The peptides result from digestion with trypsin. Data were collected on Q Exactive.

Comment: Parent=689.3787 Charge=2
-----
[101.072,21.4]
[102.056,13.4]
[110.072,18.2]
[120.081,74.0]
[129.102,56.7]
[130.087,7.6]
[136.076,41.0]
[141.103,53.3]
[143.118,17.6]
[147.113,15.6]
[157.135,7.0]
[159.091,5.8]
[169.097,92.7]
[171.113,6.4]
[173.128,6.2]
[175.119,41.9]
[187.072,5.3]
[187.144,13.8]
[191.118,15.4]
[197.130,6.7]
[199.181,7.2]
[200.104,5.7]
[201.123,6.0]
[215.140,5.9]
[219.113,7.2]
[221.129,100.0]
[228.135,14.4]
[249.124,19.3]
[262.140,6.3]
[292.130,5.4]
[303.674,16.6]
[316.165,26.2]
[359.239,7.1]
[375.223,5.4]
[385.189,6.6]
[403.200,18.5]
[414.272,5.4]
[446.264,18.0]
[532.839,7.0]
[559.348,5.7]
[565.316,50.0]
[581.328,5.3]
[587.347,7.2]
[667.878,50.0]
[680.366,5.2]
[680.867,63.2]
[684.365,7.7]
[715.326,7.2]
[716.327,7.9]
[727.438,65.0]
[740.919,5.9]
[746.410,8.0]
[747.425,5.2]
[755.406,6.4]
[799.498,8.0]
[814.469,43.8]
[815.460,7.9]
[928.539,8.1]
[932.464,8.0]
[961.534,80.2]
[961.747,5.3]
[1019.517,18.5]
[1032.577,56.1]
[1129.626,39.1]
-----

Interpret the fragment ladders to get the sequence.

Precursor (2+) at m/z 689.3787: neutral mass 1376.743 Da.

y series, read from the C-terminus, beginning at water plus a proton (19.018):
y1 147.113: +128.095 = K
y2 262.140: +115.027 = D
y3 375.223: +113.083 = L/I
y4 446.264: +71.041 = A
y5 559.348: +113.084 = L/I
y7 727.438: +168.090 = tentatively A + P, order unknown
y8 814.469: +87.031 = S
y9 961.534: +147.065 = F
y10 1032.577: +71.043 = A
y11 1129.626: +97.049 = P
From the last y ion up to MH+: 248.12 = tentatively F + T, order unknown

Partial sequence: {248.12}PAFS{168.090}LALDK. Any L could be I.

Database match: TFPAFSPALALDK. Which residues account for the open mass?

248.12: TF, 248.116 by calculation
168.090: PA, 168.090 by calculation
Calculated mass 1376.734 Da; observed 1376.743 Da.

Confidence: 99%
Assigned peaks: 120.08 = immonium F | 129.10 = y(1)-18 | 130.09 = y(1)-17 | 141.10 = internal-PA-28 | 147.11 = y(1) | 169.10 = internal-PA | 191.12 = internal-AF-28 | 219.11 = internal-AF | 221.13 = a(2) | 249.12 = b(2) | 262.14 = y(2) | 316.17 = internal-FPA | 375.22 = y(3) | 403.20 = internal-PAFS | 446.26 = y(4) | 559.35 = y(5) | 565.32 = y(11)^2+ | 581.33 = internal-PALALD | 680.37 = precursor-18^2+ | 680.87 = precursor-17^2+ | 727.44 = y(7) | 814.47 = y(8) | 961.53 = y(9) | 1032.58 = y(10) | 1129.63 = y(11)